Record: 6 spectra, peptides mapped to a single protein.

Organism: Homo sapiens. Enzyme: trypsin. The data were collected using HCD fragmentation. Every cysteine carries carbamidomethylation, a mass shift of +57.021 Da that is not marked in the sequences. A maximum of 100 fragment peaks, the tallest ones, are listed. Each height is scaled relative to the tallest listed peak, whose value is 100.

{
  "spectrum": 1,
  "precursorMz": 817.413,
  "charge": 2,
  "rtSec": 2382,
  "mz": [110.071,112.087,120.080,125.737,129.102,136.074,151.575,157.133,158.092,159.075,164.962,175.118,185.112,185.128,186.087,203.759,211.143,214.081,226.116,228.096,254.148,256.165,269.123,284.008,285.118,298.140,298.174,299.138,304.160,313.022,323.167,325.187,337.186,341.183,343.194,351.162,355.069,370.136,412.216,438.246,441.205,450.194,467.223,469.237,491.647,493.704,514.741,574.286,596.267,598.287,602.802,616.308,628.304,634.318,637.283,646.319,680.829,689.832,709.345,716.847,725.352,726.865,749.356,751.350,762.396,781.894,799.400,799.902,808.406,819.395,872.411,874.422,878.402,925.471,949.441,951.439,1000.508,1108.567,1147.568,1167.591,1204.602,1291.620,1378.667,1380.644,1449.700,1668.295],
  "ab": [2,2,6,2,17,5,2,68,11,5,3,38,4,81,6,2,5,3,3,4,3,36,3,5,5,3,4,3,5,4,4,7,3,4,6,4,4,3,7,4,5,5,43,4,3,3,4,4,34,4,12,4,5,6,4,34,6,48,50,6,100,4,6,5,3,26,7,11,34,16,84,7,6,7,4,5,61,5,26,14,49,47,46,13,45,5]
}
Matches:
#1 ALASSGFKYLEYER 0.99
Fragment assignments:
| m/z | ion |
|---|---|
| 175.118 | y1 |
| 304.160 | y2 |
| 467.223 | y3 |
| 596.267 | y4 |
| 709.345 | y5 |
| 872.411 | y6 |
| 1000.508 | y7 |
| 1147.568 | y8 |
| 574.286 | y8^2 |
| 1204.602 | y9 |
| 602.802 | y9^2 |
| 1291.620 | y10 |
| 646.319 | y10^2 |
| 1378.667 | y11 |
| 689.832 | y11^2 |
| 1449.700 | y12 |
| 725.352 | y12^2 |
| 781.894 | y13^2 |
| 185.128 | b2 |
| 256.165 | b3 |
| 343.194 | b4 |
| 634.318 | b7 |
| 925.471 | b9 |
| 1167.591 | b11 |
| 158.092 | y1-NH3 |
| 450.194 | y3-NH3 |
| 680.829 | y11-H2O^2 |
| 716.847 | y12-NH3^2 |
| 325.187 | b4-H2O |
| 412.216 | b5-H2O |
| 469.237 | b6-H2O |
| 616.308 | b7-H2O |
| 157.133 | a2 |
| 808.406 | prec-H2O^2 |
| 159.075 | internal AS |
| 112.087 | R-NH3 immonium |
| 120.080 | F immonium |
| 136.074 | Y immonium |

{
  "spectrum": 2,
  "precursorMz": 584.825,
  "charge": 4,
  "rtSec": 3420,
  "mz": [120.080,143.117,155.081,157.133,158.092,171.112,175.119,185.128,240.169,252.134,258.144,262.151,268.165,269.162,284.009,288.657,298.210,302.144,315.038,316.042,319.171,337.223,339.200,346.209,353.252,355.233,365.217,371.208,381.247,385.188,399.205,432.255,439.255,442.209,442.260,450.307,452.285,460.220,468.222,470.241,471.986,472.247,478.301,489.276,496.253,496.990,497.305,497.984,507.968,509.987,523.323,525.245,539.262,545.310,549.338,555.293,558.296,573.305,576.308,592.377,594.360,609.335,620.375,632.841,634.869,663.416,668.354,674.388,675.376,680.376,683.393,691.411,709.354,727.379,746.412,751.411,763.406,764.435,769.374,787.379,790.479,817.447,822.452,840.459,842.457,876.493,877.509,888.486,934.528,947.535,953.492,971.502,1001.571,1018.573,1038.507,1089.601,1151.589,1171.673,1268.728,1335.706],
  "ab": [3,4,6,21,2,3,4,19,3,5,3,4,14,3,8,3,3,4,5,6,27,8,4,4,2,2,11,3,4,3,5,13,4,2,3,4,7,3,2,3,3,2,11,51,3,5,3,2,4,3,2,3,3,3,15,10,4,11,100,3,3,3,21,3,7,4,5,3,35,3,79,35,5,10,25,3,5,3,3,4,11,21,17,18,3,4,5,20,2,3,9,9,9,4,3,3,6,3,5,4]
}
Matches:
#1 ALLGSMPGLMPPGLLAAAVSGLGSR 0.99
Fragment assignments:
| m/z | ion |
|---|---|
| 175.119 | y1 |
| 262.151 | y2 |
| 319.171 | y3 |
| 432.255 | y4 |
| 489.276 | y5 |
| 576.308 | y6 |
| 288.657 | y6^2 |
| 675.376 | y7 |
| 746.412 | y8 |
| 817.447 | y9 |
| 888.486 | y10 |
| 1001.571 | y11 |
| 1171.673 | y13 |
| 1268.728 | y14 |
| 634.869 | y14^2 |
| 683.393 | y15^2 |
| 185.128 | b2 |
| 298.210 | b3 |
| 355.233 | b4 |
| 442.260 | b5 |
| 573.305 | b6 |
| 727.379 | b8 |
| 840.459 | b9 |
| 971.502 | b10 |
| 1335.706 | b14 |
| 158.092 | y1-NH3 |
| 302.144 | y3-NH3 |
| 472.247 | y5-NH3 |
| 558.296 | y6-H2O |
| 674.388 | y15-H2O^2 |
| 337.223 | b4-H2O |
| 555.293 | b6-H2O |
| 822.452 | b9-H2O |
| 953.492 | b10-H2O |
| 157.133 | a2 |
| 545.310 | a6 |
| 143.117 | internal LG-CO |
| 155.081 | internal PG |
| 171.112 | internal LG |
| 252.134 | internal PPG |
| 258.144 | internal LGS |
| 268.165 | internal PGL |
| 365.217 | internal PPGL |
| 381.247 | internal PGLL |
| 399.205 | internal MPGL |
| 452.285 | internal PGLLA |
| 478.301 | internal PPGLL |
| 523.323 | internal PGLLAA |
| 549.338 | internal PPGLLA |

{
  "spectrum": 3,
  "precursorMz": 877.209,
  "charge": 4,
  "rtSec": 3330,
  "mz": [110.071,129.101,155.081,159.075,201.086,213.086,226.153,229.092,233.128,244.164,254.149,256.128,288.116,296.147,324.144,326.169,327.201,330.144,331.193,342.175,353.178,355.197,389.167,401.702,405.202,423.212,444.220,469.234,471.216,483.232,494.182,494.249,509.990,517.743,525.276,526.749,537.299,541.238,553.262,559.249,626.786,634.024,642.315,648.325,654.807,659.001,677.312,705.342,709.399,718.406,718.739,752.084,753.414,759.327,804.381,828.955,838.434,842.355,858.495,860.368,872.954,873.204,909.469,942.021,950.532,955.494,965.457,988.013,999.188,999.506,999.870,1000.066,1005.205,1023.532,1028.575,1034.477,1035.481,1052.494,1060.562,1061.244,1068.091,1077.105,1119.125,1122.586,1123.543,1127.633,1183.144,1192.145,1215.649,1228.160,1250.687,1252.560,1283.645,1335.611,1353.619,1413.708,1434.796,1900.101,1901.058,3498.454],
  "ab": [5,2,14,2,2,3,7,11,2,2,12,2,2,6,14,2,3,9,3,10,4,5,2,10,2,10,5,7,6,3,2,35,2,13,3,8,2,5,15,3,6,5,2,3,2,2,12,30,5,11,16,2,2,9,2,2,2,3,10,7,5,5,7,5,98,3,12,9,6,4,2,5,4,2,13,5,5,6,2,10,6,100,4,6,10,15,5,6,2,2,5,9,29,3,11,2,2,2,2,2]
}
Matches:
#1 HWVAPGGPYSAETPGVPSPIAALKNVAEALGHSPK 0.99
Fragment assignments:
| m/z | ion |
|---|---|
| 244.164 | y2 |
| 331.193 | y3 |
| 525.276 | y5 |
| 709.399 | y7 |
| 355.197 | y7^2 |
| 838.434 | y8 |
| 909.469 | y9 |
| 1122.586 | y11 |
| 1250.687 | y12 |
| 1434.796 | y14 |
| 753.414 | y15^2 |
| 858.495 | y17^2 |
| 950.532 | y19^2 |
| 634.024 | y19^3 |
| 1000.066 | y20^2 |
| 1028.575 | y21^2 |
| 1077.105 | y22^2 |
| 718.406 | y22^3 |
| 1127.633 | y23^2 |
| 752.084 | y23^3 |
| 1192.145 | y24^2 |
| 324.144 | b2 |
| 423.212 | b3 |
| 494.249 | b4 |
| 648.325 | b6 |
| 705.342 | b7 |
| 353.178 | b7^2 |
| 401.702 | b8^2 |
| 965.457 | b9 |
| 483.232 | b9^2 |
| 1052.494 | b10 |
| 526.749 | b10^2 |
| 1123.543 | b11 |
| 1252.560 | b12 |
| 626.786 | b12^2 |
| 1353.619 | b13 |
| 677.312 | b13^2 |
| 129.101 | y1-H2O |
| 226.153 | y2-H2O |
| 942.021 | y19-NH3^2 |
| 1068.091 | y22-H2O^2 |
| 1119.125 | y23-NH3^2 |
| 1183.144 | y24-H2O^2 |
| 405.202 | b3-H2O |
| 1034.477 | b10-H2O |
| 517.743 | b10-H2O^2 |
| 553.262 | b11-H2O^2 |
| 1335.611 | b13-H2O |
| 296.147 | a2 |
| 872.954 | prec-NH3^4 |
| 155.081 | internal PG |
| 159.075 | internal SA |
| 201.086 | internal AE |
| 254.149 | internal PGV |
| 256.128 | internal TPG |
| 288.116 | internal SAE |
| 389.167 | internal SAET |
| 537.299 | internal PSPIAA |
| 559.249 | internal PGGPYS |
| 110.071 | H immonium |
| 718.739 | y22^3 isotope |
| 873.204 | prec-NH3^4 isotope |
| 1035.481 | b10-H2O isotope |

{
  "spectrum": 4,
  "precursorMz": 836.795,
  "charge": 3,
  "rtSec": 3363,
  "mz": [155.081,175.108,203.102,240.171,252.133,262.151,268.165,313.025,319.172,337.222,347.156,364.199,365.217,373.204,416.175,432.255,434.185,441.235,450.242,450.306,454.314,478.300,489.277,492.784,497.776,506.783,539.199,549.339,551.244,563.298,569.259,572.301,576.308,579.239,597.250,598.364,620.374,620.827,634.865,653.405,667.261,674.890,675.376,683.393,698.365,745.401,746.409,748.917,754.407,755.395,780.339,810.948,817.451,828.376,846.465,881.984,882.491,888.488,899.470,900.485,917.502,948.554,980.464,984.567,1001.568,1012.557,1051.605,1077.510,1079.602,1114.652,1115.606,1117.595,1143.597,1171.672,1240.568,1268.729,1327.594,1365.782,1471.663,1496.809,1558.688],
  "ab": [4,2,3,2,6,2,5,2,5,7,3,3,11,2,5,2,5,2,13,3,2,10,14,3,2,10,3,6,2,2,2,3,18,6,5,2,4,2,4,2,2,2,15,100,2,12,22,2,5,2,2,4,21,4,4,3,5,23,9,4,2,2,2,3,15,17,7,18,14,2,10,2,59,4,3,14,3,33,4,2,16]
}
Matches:
#1 RALLGSM(ox)PGLMPPGLLAAAVSGLGSR 0.99
Fragment assignments:
| m/z | ion |
|---|---|
| 262.151 | y2 |
| 319.172 | y3 |
| 432.255 | y4 |
| 489.277 | y5 |
| 576.308 | y6 |
| 675.376 | y7 |
| 746.409 | y8 |
| 817.451 | y9 |
| 888.488 | y10 |
| 1001.568 | y11 |
| 1114.652 | y12 |
| 1171.672 | y13 |
| 1268.729 | y14 |
| 634.865 | y14^2 |
| 1365.782 | y15 |
| 683.393 | y15^2 |
| 1496.809 | y16 |
| 748.917 | y16^2 |
| 882.491 | y19^2 |
| 454.314 | b4 |
| 598.364 | b6 |
| 745.401 | b7 |
| 373.204 | b7^2 |
| 899.470 | b9 |
| 450.242 | b9^2 |
| 1012.557 | b10 |
| 506.783 | b10^2 |
| 1143.597 | b11 |
| 572.301 | b11^2 |
| 620.827 | b12^2 |
| 754.407 | b15^2 |
| 810.948 | b16^2 |
| 846.465 | b17^2 |
| 881.984 | b18^2 |
| 917.502 | b19^2 |
| 364.199 | b7-H2O^2 |
| 441.235 | b9-H2O^2 |
| 948.554 | b10-CH4SO |
| 497.776 | b10-H2O^2 |
| 1079.602 | b11-CH4SO |
| 563.298 | b11-H2O^2 |
| 1115.606 | b24-NH3^2 |
| 984.567 | a10 |
| 155.081 | internal PG |
| 252.133 | internal PPG |
| 268.165 | internal PGL |
| 365.217 | internal PPGL |
| 478.300 | internal PPGLL |
| 549.339 | internal PPGLLA |

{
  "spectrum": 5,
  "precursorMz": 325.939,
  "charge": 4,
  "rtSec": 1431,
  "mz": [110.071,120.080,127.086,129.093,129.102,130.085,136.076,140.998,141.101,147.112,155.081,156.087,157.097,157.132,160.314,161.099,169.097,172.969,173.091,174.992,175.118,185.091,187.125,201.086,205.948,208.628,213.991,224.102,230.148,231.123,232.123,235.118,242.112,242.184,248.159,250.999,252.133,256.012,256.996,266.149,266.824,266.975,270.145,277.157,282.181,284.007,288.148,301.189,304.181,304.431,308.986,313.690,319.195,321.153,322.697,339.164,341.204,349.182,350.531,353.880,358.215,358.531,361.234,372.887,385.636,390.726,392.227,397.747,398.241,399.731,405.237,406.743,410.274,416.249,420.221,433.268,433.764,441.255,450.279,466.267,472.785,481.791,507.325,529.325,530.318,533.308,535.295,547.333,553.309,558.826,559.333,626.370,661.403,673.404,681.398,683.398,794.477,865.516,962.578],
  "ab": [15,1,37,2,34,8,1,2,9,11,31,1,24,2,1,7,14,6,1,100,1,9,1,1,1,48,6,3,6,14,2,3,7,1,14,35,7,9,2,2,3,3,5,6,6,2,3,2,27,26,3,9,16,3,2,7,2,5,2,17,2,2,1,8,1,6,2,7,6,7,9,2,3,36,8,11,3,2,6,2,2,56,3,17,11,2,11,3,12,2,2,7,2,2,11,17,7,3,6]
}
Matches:
#1 SPGPPALKHPATK 0.99
Fragment assignments:
| m/z | ion |
|---|---|
| 147.112 | y1 |
| 248.159 | y2 |
| 319.195 | y3 |
| 416.249 | y4 |
| 208.628 | y4^2 |
| 553.309 | y5 |
| 277.157 | y5^2 |
| 681.398 | y6 |
| 341.204 | y6^2 |
| 794.477 | y7 |
| 397.747 | y7^2 |
| 865.516 | y8 |
| 433.268 | y8^2 |
| 962.578 | y9 |
| 481.791 | y9^2 |
| 530.318 | y10^2 |
| 353.880 | y10^3 |
| 558.826 | y11^2 |
| 372.887 | y11^3 |
| 405.237 | y12^3 |
| 304.181 | y12^4 |
| 185.091 | b2 |
| 242.112 | b3 |
| 339.164 | b4 |
| 129.102 | y1-H2O |
| 130.085 | y1-NH3 |
| 230.148 | y2-H2O |
| 301.189 | y3-H2O |
| 398.241 | y4-H2O |
| 535.295 | y5-H2O |
| 472.785 | y9-H2O^2 |
| 224.102 | b3-H2O |
| 321.153 | b4-H2O |
| 157.097 | a2 |
| 127.086 | internal PG-CO |
| 141.101 | internal PA-CO |
| 155.081 | internal PG |
| 169.097 | internal PA |
| 173.091 | internal AT |
| 235.118 | internal HP |
| 242.184 | internal LK |
| 252.133 | internal PGP |
| 266.149 | internal PPA |
| 270.145 | internal PAT |
| 282.181 | internal PAL |
| 349.182 | internal PGPP |
| 410.274 | internal PALK |
| 420.221 | internal PGPPA |
| 450.279 | internal ALKH |
| 507.325 | internal PPALK |
| 533.308 | internal PGPPAL |
| 547.333 | internal PALKH |
| 110.071 | H immonium |
| 304.431 | y12^4 isotope |

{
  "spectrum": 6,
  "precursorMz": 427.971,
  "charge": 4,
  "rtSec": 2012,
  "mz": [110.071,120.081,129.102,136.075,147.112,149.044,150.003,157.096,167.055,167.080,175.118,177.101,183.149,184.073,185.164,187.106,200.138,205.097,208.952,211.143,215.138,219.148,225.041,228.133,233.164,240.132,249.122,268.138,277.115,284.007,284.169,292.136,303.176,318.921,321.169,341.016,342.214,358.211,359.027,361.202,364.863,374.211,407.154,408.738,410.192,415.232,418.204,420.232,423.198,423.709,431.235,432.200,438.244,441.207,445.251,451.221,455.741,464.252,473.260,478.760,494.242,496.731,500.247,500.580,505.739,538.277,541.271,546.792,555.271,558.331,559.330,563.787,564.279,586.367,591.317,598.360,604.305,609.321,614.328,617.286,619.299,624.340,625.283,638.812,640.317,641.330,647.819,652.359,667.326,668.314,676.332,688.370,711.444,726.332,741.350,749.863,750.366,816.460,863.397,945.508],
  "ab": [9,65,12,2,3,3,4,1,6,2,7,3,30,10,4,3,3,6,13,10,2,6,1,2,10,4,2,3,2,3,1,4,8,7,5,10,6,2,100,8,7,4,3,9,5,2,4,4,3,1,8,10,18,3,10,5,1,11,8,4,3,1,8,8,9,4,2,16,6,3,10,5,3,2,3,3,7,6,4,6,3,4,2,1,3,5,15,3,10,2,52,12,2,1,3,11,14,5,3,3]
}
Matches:
#1 PLFGSDFEKEKQQR 0.99
Fragment assignments:
| m/z | ion |
|---|---|
| 175.118 | y1 |
| 303.176 | y2 |
| 431.235 | y3 |
| 559.330 | y4 |
| 688.370 | y5 |
| 816.460 | y6 |
| 408.738 | y6^2 |
| 945.508 | y7 |
| 473.260 | y7^2 |
| 546.792 | y8^2 |
| 364.863 | y8^3 |
| 604.305 | y9^2 |
| 647.819 | y10^2 |
| 676.332 | y11^2 |
| 451.221 | y11^3 |
| 749.863 | y12^2 |
| 500.247 | y12^3 |
| 211.143 | b2 |
| 358.211 | b3 |
| 415.232 | b4 |
| 617.286 | b6 |
| 464.252 | y7-H2O^2 |
| 538.277 | y8-NH3^2 |
| 638.812 | y10-H2O^2 |
| 667.326 | y11-H2O^2 |
| 741.350 | y12-NH3^2 |
| 183.149 | a2 |
| 423.709 | prec-NH3^4 |
| 177.101 | internal FG-CO |
| 205.097 | internal FG |
| 249.122 | internal FE-CO |
| 277.115 | internal FE |
| 407.154 | internal FGSD |
| 120.081 | F immonium |
| 500.580 | y12^3 isotope |
| 750.366 | y12^2 isotope |

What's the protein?
Interferon regulatory factor 2-binding protein 1 (IRF2BP1, Q8IU81).

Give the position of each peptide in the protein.
SPGPPALKHPATK (66-78), RALLGSMPGLMPPGLLAAAVSGLGSR (152-177), ALLGSMPGLMPPGLLAAAVSGLGSR (153-177), PLFGSDFEKEKQQR (190-203), ALASSGFKYLEYER (307-320), HWVAPGGPYSAETPGVPSPIAALKNVAEALGHSPK (404-438).

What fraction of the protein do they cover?
102 of its 584 residues (17%).